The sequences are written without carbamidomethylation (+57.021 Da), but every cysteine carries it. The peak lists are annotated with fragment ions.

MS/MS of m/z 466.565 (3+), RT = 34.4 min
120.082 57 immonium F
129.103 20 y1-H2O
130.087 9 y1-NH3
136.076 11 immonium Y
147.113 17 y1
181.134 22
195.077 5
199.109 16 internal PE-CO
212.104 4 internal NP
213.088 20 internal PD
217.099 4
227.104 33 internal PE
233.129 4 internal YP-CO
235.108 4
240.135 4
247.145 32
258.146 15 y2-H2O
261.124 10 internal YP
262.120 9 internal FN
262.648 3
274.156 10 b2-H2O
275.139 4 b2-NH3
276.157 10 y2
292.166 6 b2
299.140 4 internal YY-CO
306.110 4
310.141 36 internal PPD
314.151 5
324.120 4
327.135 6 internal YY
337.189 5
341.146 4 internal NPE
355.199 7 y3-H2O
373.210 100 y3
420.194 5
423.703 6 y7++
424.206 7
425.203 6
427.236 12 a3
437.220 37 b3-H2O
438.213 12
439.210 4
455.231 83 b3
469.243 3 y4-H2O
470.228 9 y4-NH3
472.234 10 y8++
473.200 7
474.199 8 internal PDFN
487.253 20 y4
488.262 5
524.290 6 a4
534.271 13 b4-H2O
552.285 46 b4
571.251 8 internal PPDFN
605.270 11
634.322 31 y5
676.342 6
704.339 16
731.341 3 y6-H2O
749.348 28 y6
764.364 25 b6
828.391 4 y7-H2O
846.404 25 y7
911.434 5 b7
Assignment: KYYPPDFNPEK (confidence 0.99)
Modifications: none | Elemental formula: C67H92N14O19 | Calculated mass: 1396.6663 Da | Share of listed intensity explained: 82% | Protein: Probable splicing factor YJU2B (YJU2B, P13994) | Organism: Homo sapiens | Measured neutral mass: 1396.673 Da | Stretches of unproven order: K1-Y2

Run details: Origin (species): Homo sapiens. Fragmentation type: HCD.